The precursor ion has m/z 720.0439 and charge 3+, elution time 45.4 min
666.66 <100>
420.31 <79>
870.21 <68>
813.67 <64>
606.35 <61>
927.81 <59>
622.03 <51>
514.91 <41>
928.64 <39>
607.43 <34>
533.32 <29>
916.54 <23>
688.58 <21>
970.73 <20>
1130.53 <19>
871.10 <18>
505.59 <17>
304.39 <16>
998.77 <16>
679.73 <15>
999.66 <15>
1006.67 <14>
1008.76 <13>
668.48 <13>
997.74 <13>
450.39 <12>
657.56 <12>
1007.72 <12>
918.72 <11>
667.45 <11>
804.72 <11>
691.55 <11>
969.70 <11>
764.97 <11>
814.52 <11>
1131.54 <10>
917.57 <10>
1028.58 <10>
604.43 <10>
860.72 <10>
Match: (itraq8)-DLPNGDVDEYEK(itraq8)R - 0.99
PTMs: an iTRAQ 8-plex tag on the N-terminus and an iTRAQ 8-plex tag on K12
Chemical formula: C79[13C]14H148N24[15N]2O32
Precursor error: -3.0 ppm
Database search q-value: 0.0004
From protein: RNA helicase (Ddx50, D3ZG48)
Protein positions: 94-106
Order not fixed by the main ion series: N4-G5, V7-D8, E9-E11, K12-R13
Assignments:
- 304.39: y2(2+)
- 420.31: b1
- 514.91: y5(2+)
- 533.32: b2
- 607.43: y2
- 622.03: y7(2+)
- 679.73: y8(2+)
- 764.97: y10(2+)
- 813.67: y11(2+)
- 870.21: y12(2+)
- 916.54: b6
- 917.57: b6 M+1
- 1028.58: y5
- 1130.53: b8
- 1131.54: b8 M+1

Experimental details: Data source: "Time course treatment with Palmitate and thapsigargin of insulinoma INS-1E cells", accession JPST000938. Source species: Rattus rattus. Proteins digested, iTRAQ 8-plex labelled, pooled, fractionated by liquid chromatography (fractions each run separately), analysed by LC-MS/MS on LTQ Orbitrap Velos. Experimental condition: material: INS-1E insulinoma cells; strain: INS-1E. enzyme=trypsin. Mass spectrometer LTQ Orbitrap Velos, fragmentation CID. The fragment scans are low resolution (about ±0.5 m/z).